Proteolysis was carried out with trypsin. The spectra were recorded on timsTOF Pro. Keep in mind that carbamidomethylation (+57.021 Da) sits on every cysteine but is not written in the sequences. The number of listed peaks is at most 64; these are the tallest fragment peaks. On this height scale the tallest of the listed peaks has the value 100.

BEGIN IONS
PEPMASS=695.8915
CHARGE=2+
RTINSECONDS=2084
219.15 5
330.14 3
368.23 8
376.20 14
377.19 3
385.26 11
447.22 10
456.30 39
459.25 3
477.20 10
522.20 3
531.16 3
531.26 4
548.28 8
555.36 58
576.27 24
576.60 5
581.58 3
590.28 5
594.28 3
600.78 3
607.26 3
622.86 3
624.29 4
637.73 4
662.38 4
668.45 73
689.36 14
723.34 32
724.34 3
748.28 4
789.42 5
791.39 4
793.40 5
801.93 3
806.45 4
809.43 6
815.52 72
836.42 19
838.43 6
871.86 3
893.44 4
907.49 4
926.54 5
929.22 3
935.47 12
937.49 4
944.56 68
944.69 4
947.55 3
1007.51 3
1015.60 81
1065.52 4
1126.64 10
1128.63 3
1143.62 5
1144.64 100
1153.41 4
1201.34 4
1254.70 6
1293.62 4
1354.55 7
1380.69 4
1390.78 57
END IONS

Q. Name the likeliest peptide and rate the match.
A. FVEAEFIVAPIR [0.99]

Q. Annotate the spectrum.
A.
m/z 1144.64: y10
m/z 1015.60: y9
m/z 668.45: y6
m/z 815.52: y7
m/z 944.56: y8
m/z 555.36: y5
m/z 1390.78: prec
m/z 456.30: y4
m/z 723.34: b6
m/z 576.27: b5
m/z 836.42: b7
m/z 385.26: y3
m/z 477.20: int EAEF
m/z 447.22: b4
m/z 1126.64: y10-H2O
m/z 368.23: y3-NH3
m/z 926.54: y8-H2O
m/z 219.15: a2

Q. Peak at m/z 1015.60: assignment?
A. m/z 1015.60 is due to y9, that is, the last 9 residues (AEFIVAPIR), charge 1+.

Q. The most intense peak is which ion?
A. m/z 1144.64 is identified as y10, representing the last 10 residues (EAEFIVAPIR), charge 1+.

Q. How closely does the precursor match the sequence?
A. The error is +2.0 ppm, given a calculated m/z of 695.8901.

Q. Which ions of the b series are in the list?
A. b4, b5, b6 and b7.